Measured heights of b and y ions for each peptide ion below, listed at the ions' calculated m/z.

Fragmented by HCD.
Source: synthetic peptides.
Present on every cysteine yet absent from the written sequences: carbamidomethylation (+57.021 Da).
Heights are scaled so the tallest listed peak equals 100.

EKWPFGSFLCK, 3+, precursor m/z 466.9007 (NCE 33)
1) 147.113=26 <y1>
2) 258.145=4 <b2>
3) 284.152=8 <y4(2+)>
4) 307.143=100 <y2>
5) 327.668=5 <y5(2+)>
6) 420.228=77 <y3>
7) 444.224=17 <b3>
8) 541.277=21 <b4>
9) 567.296=38 <y4>
10) 635.326=3 <y10(2+)>
11) 654.328=22 <y5>
12) 711.349=73 <y6>
13) 858.418=7 <y7>
14) 955.471=5 <y8>

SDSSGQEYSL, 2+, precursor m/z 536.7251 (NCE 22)
1) 132.102=65 <y1>
2) 203.066=24 <b2>
3) 219.134=100 <y2>
4) 290.098=6 <b3>
5) 377.130=4 <b4>
6) 382.197=21 <y3>
7) 511.240=21 <y4>
8) 562.210=20 <b6>
9) 691.253=37 <b7>
10) 696.320=5 <y6>
11) 783.352=6 <y7>
12) 854.316=41 <b8>
13) 870.384=11 <y8>
14) 941.348=37 <b9>

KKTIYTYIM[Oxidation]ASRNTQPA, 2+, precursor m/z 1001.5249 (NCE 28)
1) 187.108=20 <y2>
2) 257.197=15 <b2>
3) 471.329=10 <b4>
4) 634.392=15 <b5>
5) 735.440=8 <b6>
6) 773.390=6 <y7>
7) 844.427=15 <y8>
8) 844.445=15 <b14(2+)>
9) 898.503=9 <b7>
10) 908.475=100 <b15(2+)>
11) 937.477=6 <y16(2+)>
12) 957.001=10 <b16(2+)>
13) 991.463=8 <y9>
14) 1011.587=8 <b8>
15) 1104.547=9 <y10>
16) 1267.610=9 <y11>
17) 1368.658=11 <y12>
18) 1531.721=8 <y13>
19) 1644.805=5 <y14>

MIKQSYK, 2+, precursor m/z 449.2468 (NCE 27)
1) 147.113=100 <y1>
2) 327.184=10 <y5(2+)>
3) 383.727=12 <y6(2+)>
4) 525.267=16 <y4>
5) 653.362=80 <y5>
6) 766.446=24 <y6>

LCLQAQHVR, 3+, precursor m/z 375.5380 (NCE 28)
1) 175.119=58 <y1>
2) 274.122=51 <b2>
3) 305.675=20 <y5(2+)>
4) 369.704=21 <y6(2+)>
5) 411.246=49 <y3>
6) 426.246=75 <y7(2+)>
7) 506.261=100 <y8(2+)>
8) 539.305=30 <y4>
9) 610.342=98 <y5>
10) 738.401=89 <y6>

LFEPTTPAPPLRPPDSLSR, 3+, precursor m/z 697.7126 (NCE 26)
1) 175.119=8 <y1>
2) 261.160=40 <b2>
3) 390.202=13 <b3>
4) 462.267=4 <y4>
5) 617.849=18 <y11(2+)>
6) 653.367=3 <y12(2+)>
7) 674.347=5 <y6>
8) 689.350=9 <b6>
9) 701.894=79 <y13(2+)>
10) 752.418=12 <y14(2+)>
11) 802.941=12 <y15(2+)>
12) 851.468=100 <y16(2+)>
13) 915.989=16 <y17(2+)>
14) 989.523=8 <y18(2+)>
15) 1051.546=4 <b10>

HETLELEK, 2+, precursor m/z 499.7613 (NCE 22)
1) 147.113=58 <y1>
2) 267.109=80 <b2>
3) 276.155=19 <y2>
4) 389.239=23 <y3>
5) 610.283=35 <b5>
6) 723.367=40 <b6>
7) 732.414=100 <y6>
8) 852.410=84 <b7>
9) 861.456=92 <y7>

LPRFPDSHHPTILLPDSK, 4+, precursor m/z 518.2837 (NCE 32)
1) 147.113=15 <y1>
2) 211.144=3 <b2>
3) 223.616=16 <y4(2+)>
4) 234.145=71 <y2>
5) 280.158=1 <y5(2+)>
6) 349.172=12 <y3>
7) 363.700=1 <b6(2+)>
8) 367.245=1 <b3>
9) 429.219=12 <b11(3+)>
10) 446.225=100 <y4>
11) 475.746=5 <b8(2+)>
12) 492.292=6 <y9(2+)>
13) 514.314=2 <b4>
14) 544.275=37 <b9(2+)>
15) 559.309=24 <y5>
16) 560.822=2 <y10(2+)>
17) 592.802=4 <b10(2+)>
18) 643.325=31 <b11(2+)>
19) 653.015=17 <y17(3+)>
20) 672.393=13 <y6>
21) 672.867=4 <y12(2+)>
22) 699.867=47 <b12(2+)>
23) 726.393=15 <b6>
24) 756.410=43 <b13(2+)>
25) 785.477=6 <y7>
26) 812.952=3 <b14(2+)>
27) 886.524=1 <y8>
28) 950.484=15 <b8>
29) 983.577=9 <y9>
30) 1087.543=10 <b9>

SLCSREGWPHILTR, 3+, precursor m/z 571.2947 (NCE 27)
1) 175.119=14 <y1>
2) 201.123=19 <b2>
3) 276.167=3 <y2>
4) 320.200=14 <y5(2+)>
5) 361.154=3 <b3>
6) 368.727=80 <y6(2+)>
7) 389.251=21 <y3>
8) 488.719=5 <b8(2+)>
9) 502.335=41 <y4>
10) 537.245=9 <b9(2+)>
11) 605.775=25 <b10(2+)>
12) 632.849=4 <y10(2+)>
13) 639.394=28 <y5>
14) 662.317=10 <b11(2+)>
15) 676.365=19 <y11(2+)>
16) 718.859=6 <b12(2+)>
17) 733.330=9 <b6>
18) 736.446=29 <y6>
19) 756.380=100 <y12(2+)>
20) 790.351=14 <b7>
21) 812.922=3 <y13(2+)>
22) 976.431=50 <b8>

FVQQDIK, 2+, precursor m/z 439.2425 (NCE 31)
1) 147.113=25 <y1>
2) 247.144=28 <b2>
3) 260.197=45 <y2>
4) 316.174=2 <y5(2+)>
5) 365.708=5 <y6(2+)>
6) 375.224=13 <y3>
7) 503.282=18 <y4>
8) 618.288=4 <b5>
9) 631.341=100 <y5>
10) 730.409=38 <y6>

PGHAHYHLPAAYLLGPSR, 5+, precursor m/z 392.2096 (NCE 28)
1) 155.081=3 <b2>
2) 175.119=9 <y1>
3) 180.106=17 <y3(2+)>
4) 208.616=9 <y4(2+)>
5) 262.151=16 <y2>
6) 265.158=2 <y5(2+)>
7) 292.140=1 <b3>
8) 337.503=1 <b9(3+)>
9) 359.204=30 <y3>
10) 361.182=4 <b10(3+)>
11) 363.178=2 <b4>
12) 384.861=2 <b11(3+)>
13) 400.683=6 <b7(2+)>
14) 416.225=82 <y4>
15) 457.225=22 <b8(2+)>
16) 500.236=2 <b5>
17) 505.751=6 <b9(2+)>
18) 529.309=14 <y5>
19) 541.270=42 <b10(2+)>
20) 576.789=100 <b11(2+)>
21) 658.320=29 <b12(2+)>
22) 663.300=2 <b6>
23) 714.862=1 <b13(2+)>
24) 800.359=4 <b7>
25) 913.443=18 <b8>
26) 1152.570=4 <b11>

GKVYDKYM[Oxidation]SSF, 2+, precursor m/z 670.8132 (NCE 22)
1) 166.086=9 <y1>
2) 186.124=95 <b2>
3) 253.118=11 <y2>
4) 285.192=47 <b3>
5) 340.150=11 <y3>
6) 448.255=27 <b4>
7) 487.186=8 <y4>
8) 501.242=10 <b8(2+)>
9) 544.758=26 <b9(2+)>
10) 563.282=26 <b5>
11) 578.255=5 <y9(2+)>
12) 588.274=80 <b10(2+)>
13) 642.302=8 <y10(2+)>
14) 650.249=12 <y5>
15) 691.377=15 <b6>
16) 778.344=25 <y6>
17) 854.441=11 <b7>
18) 893.371=34 <y7>
19) 1001.476=20 <b8>
20) 1056.434=100 <y8>
21) 1088.508=8 <b9>
22) 1155.503=86 <y9>
23) 1175.540=3 <b10>